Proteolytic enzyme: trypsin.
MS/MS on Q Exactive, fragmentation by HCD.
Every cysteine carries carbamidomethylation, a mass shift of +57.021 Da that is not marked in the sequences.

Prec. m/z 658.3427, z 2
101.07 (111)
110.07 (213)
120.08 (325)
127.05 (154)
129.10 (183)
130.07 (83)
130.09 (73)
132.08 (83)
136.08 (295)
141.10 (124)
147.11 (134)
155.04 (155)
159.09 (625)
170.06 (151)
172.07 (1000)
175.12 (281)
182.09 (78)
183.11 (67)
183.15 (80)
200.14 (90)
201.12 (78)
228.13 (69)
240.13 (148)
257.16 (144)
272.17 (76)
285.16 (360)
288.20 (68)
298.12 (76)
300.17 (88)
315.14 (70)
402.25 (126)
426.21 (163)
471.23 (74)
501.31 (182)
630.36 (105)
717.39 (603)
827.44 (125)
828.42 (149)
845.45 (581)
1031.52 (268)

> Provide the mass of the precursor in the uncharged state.
Taking the proton mass 1.00728 off the m/z and then multiplying by 2 gives 1314.671 Da.

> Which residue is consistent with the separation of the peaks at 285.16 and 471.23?
They sit 186.07 apart, and that matches tryptophan (W) (residue mass 186.08).

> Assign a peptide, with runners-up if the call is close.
{"GNLWQSEVNLR": "confident"}

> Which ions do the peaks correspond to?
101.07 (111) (immonium Q)
110.07 (213) (?)
120.08 (325) (?)
127.05 (154) (?)
129.10 (183) (?)
130.07 (83) (?)
130.09 (73) (?)
132.08 (83) (?)
136.08 (295) (?)
141.10 (124) (?)
147.11 (134) (?)
155.04 (155) (b_2-NH3)
159.09 (625) (immonium W)
170.06 (151) (?)
172.07 (1000) (b_2)
175.12 (281) (y_1)
182.09 (78) (?)
183.11 (67) (?)
183.15 (80) (?)
200.14 (90) (int. NL-CO)
201.12 (78) (?)
228.13 (69) (int. NL)
240.13 (148) (?)
257.16 (144) (a_3)
272.17 (76) (int. LW-CO)
285.16 (360) (b_3)
288.20 (68) (y_2)
298.12 (76) (?)
300.17 (88) (int. LW)
315.14 (70) (int. WQ)
402.25 (126) (y_3)
426.21 (163) (?)
471.23 (74) (b_4)
501.31 (182) (y_4)
630.36 (105) (y_5)
717.39 (603) (y_6)
827.44 (125) (y_7-H2O)
828.42 (149) (y_7-NH3)
845.45 (581) (y_7)
1031.52 (268) (y_8)

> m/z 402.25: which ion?
That peak, m/z 402.25, is y_3: the last 3 residues (NLR), charge 1+.

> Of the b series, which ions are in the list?
b2, b3 and b4.